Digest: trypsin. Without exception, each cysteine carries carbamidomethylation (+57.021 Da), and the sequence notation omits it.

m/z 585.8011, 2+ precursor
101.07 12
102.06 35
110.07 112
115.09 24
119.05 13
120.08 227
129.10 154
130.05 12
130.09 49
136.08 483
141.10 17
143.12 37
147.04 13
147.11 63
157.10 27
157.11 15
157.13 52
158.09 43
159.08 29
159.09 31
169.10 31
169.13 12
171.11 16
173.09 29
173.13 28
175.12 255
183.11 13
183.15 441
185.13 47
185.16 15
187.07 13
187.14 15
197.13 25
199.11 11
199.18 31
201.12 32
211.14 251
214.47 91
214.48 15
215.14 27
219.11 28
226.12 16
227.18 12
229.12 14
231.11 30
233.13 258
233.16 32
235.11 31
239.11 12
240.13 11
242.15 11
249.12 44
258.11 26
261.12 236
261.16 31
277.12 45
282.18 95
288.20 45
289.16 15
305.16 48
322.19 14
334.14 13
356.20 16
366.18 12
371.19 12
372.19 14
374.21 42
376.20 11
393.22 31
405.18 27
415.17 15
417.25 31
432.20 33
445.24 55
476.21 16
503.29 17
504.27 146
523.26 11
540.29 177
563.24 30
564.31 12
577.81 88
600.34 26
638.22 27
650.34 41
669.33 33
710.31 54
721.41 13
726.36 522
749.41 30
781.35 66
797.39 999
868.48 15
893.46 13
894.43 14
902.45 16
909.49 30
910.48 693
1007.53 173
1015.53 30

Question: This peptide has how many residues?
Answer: 10 amino acid residues.

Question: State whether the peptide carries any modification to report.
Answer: No, none.

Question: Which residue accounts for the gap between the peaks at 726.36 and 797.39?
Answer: Gap: 71.03 | Match: alanine (A) | Residue mass: 71.04

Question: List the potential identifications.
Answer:
1) YPLAGEFAFR [0.99]

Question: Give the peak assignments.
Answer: 102.06 -> imm. E | 120.08 -> imm. F | 136.08 -> imm. Y | 157.11 -> y1-H2O | 157.13 -> int(LA-CO) | 158.09 -> y1-NH3 | 159.08 -> int(GE-CO) | 175.12 -> y1 | 183.15 -> int(PL-CO) | 185.13 -> int(LA) | 187.07 -> int(GE) | 211.14 -> int(PL) | 219.11 -> int(FA) | 233.13 -> a2 | 242.15 -> int(LAG) | 249.12 -> int(EF-CO) | 258.11 -> int(AGE) | 261.12 -> b2 | 277.12 -> int(EF) | 282.18 -> int(PLA) | 305.16 -> y2-NH3 | 322.19 -> y2 | 334.14 -> int(GEF) | 356.20 -> b3-H2O | 366.18 -> int(FAF) | 371.19 -> int(LAGE) | 374.21 -> b3 | 376.20 -> y3-NH3 | 393.22 -> y3 | 405.18 -> int(AGEF) | 417.25 -> a4 | 445.24 -> b4 | 504.27 -> y9++ | 523.26 -> y4-NH3 | 540.29 -> y4 | 669.33 -> y5 | 726.36 -> y6 | 797.39 -> y7 | 893.46 -> y8-NH3 | 910.48 -> y8 | 1007.53 -> y9

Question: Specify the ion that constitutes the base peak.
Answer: The signal at m/z 797.39 is annotated y7: the last 7 residues (AGEFAFR), charge 1+.

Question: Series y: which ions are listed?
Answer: y1, y2, y3, y4, y5, y6, y7, y8 and y9.